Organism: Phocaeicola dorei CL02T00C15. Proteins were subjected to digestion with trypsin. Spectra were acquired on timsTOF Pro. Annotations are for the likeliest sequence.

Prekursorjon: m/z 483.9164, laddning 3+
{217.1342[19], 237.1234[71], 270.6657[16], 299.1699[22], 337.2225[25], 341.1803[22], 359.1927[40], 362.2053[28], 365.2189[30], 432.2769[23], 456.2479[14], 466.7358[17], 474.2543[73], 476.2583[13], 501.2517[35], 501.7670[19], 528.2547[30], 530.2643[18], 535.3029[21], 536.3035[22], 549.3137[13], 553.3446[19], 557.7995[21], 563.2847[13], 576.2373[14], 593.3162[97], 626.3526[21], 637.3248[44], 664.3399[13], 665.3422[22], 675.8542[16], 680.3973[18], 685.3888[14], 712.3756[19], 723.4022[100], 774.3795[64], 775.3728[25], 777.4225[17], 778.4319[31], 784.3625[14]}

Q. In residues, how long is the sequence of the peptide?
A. 12 amino acid residues.

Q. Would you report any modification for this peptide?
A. No, none.

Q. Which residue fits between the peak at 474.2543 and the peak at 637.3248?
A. That is a gap of 163.0705, so it matches tyrosine (Y) (residue mass 163.0633).

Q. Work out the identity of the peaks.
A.
* 474.2543 = y4
* 637.3248 = y5 +Y
* 774.3795 = y6 +H
* 501.2517 = y8++ +NI
* 557.7995 = y9++ +I
* 593.3162 = y10++ +A
* 563.2847 = b5
* 359.1927 = y3-H2O
* 456.2479 = y4-H2O
* 237.1234 = a2
* 299.1699 = int. AIN
* 528.2547 = int. NIHY

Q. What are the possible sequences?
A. TYAINIHYPETK
Confidence in the match: 0.99

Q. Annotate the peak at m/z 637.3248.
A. The m/z 637.3248 peak is y5, meaning the last 5 residues (YPETK), charge 1+.